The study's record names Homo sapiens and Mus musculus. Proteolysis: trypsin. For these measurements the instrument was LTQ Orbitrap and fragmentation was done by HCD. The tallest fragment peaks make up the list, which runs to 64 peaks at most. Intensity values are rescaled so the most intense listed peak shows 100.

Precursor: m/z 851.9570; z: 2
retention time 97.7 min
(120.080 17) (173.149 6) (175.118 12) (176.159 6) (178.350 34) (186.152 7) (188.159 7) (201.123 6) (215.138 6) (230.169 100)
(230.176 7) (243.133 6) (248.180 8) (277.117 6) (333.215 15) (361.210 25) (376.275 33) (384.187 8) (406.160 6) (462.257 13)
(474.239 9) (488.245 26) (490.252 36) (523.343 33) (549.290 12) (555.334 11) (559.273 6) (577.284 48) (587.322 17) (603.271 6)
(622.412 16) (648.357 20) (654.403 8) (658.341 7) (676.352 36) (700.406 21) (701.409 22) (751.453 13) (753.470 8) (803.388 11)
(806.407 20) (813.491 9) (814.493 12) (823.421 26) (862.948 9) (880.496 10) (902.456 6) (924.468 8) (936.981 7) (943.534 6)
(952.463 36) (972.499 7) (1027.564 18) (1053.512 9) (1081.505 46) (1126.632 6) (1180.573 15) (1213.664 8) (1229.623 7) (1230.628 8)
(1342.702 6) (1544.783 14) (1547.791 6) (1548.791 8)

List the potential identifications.
[+229.1629]-MESVFEEVFK[+229.1629] (0.99)

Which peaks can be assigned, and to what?
120.080 is imm. F, 230.169 is tag ion, 277.117 is internal-FE, 333.215 is a1, 361.210 is b1, 376.275 is y1, 406.160 is internal-FEE, 462.257 is a2, 490.252 is b2, 523.343 is y2, 549.290 is a3, 559.273 is b3-H2O, 577.284 is b3, 622.412 is y3, 648.357 is a4, 658.341 is b4-H2O, 676.352 is b4, 751.453 is y4, 823.421 is b5, 880.496 is y5, 924.468 is a6, 952.463 is b6, 1027.564 is y6, 1053.512 is a7, 1081.505 is b7, 1126.632 is y7, 1180.573 is b8, 1213.664 is y8, 1342.702 is y9

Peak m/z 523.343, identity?
m/z: 523.343 | Ion: y2 | Description: the last 2 residues (FK), charge 1+